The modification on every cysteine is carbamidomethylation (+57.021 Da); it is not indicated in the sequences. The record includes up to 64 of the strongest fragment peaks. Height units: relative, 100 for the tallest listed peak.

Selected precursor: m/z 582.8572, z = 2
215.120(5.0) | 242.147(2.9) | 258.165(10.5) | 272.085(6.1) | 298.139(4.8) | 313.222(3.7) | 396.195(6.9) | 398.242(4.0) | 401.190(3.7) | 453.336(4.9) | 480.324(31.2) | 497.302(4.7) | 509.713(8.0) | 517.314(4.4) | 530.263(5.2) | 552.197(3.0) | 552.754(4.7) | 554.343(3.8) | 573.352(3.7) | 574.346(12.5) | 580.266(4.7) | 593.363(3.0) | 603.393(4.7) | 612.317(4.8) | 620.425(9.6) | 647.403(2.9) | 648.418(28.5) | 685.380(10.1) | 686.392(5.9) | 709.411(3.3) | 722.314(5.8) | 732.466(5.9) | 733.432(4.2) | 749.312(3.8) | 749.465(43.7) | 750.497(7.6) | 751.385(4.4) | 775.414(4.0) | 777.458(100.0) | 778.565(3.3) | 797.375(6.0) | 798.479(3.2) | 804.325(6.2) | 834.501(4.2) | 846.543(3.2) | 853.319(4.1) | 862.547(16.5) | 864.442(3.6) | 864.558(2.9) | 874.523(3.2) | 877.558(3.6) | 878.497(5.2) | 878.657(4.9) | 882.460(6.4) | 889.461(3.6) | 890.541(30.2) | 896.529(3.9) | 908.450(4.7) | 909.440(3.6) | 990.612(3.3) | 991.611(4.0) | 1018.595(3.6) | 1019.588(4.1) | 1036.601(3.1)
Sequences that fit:
  RIPIPAELQK [confident]
Modified residues: none | Theoretical neutral mass: 1163.7026 Da | Share of listed intensity explained: 58% | Protein: Polypeptide N-acetylgalactosaminyltransferase (LOC116055960, A0A8C9WV78) | Protein positions: 296-305 | Precursor neutral mass: 1163.700 Da | Order taken from the database: R1-P3, P5-A6
Peak identities:
242.147 → int. LQ
298.139 → int. PAE
480.324 → b4
574.346 → prec-NH3^2
620.425 → a6
648.418 → b6
685.380 → y6
749.465 → a7
777.458 → b7
798.479 → y7
862.547 → a8
878.497 → y8-NH3
890.541 → b8
990.612 → y9-H2O
991.611 → y9-H2O iso1
1018.595 → b9

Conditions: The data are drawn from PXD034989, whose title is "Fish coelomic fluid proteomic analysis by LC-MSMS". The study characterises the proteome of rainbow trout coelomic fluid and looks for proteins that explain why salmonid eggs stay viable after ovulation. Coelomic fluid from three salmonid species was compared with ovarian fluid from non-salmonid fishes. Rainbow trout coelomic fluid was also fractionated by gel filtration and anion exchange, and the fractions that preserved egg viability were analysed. The protease used was trypsin. The peptides were measured on timsTOF Pro.